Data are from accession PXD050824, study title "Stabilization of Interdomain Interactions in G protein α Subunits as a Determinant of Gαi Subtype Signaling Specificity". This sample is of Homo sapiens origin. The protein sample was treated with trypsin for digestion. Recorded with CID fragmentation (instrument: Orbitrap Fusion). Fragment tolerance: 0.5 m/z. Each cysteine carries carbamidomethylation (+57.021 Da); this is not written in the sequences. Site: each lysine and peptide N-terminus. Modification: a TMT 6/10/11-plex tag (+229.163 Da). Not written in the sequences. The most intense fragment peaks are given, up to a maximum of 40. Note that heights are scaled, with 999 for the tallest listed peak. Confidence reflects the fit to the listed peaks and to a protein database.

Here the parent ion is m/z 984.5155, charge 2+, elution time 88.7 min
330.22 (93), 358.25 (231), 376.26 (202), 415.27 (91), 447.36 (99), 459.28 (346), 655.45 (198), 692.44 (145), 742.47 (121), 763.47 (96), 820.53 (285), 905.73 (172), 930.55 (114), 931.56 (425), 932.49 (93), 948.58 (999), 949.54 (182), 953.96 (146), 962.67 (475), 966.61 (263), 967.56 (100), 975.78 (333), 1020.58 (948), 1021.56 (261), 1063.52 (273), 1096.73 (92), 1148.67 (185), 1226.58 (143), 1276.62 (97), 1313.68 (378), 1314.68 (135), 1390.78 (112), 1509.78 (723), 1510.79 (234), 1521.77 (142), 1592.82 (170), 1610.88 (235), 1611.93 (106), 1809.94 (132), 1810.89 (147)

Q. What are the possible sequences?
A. QTPVSYDQGANMAK (very strong, 99%)

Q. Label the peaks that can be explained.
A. 330.22 a1, 358.25 b1, 376.26 y1, 447.36 y2, 459.28 b2, 655.45 b4, 692.44 y4, 742.47 b5, 763.47 y5, 820.53 y6, 905.73 b6, 930.55 y7-H2O, 931.56 y7-NH3, 932.49 y7-NH3 M+1, 948.58 y7, 949.54 y7 M+1, 975.78 precursor-H2O^2+, 1020.58 b7, 1021.56 b7 M+1, 1063.52 y8, 1148.67 b8, 1226.58 y9, 1276.62 b10, 1313.68 y10, 1314.68 y10 M+1, 1390.78 b11, 1509.78 y12, 1510.79 y12 M+1, 1521.77 b12, 1592.82 b13, 1610.88 y13, 1611.93 y13 M+1

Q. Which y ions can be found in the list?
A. y1, y2, y4, y5, y6, y7, y8, y9, y10, y12 and y13.

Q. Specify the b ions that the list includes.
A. b1, b2, b4, b5, b6, b7, b8, b10, b11, b12 and b13.

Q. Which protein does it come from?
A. Rho-related GTP-binding protein RhoE (RND3, P61587), residues 154 to 167.

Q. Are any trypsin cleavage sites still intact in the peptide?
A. No.